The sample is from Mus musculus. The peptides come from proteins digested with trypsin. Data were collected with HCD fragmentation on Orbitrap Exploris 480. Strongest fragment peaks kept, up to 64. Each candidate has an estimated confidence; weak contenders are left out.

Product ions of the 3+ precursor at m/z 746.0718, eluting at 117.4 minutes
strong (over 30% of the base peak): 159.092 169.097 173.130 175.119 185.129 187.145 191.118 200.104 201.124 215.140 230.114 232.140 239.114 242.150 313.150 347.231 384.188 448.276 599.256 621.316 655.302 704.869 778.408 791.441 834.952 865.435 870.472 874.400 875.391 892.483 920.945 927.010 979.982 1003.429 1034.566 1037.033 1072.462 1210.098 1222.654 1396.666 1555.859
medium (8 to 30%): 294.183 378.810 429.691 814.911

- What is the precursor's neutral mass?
  The expression (m/z − 1.00728) × 3 evaluates to 2235.194 Da.

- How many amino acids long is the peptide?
  It has 21 residues.

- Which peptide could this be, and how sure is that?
  APSQLALFSVSDKTGLVEFAR (confidence 99%)

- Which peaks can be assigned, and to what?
  169.10 -> b2; 175.12 -> y1; 313.15 -> internal PSQ; 384.19 -> b4; 704.87 -> y13++; 778.41 -> y14++; 791.44 -> y7; 834.95 -> y15++; 870.47 -> y16++; 892.48 -> y8; 927.01 -> y17++; 1034.57 -> y19++; 1222.65 -> y11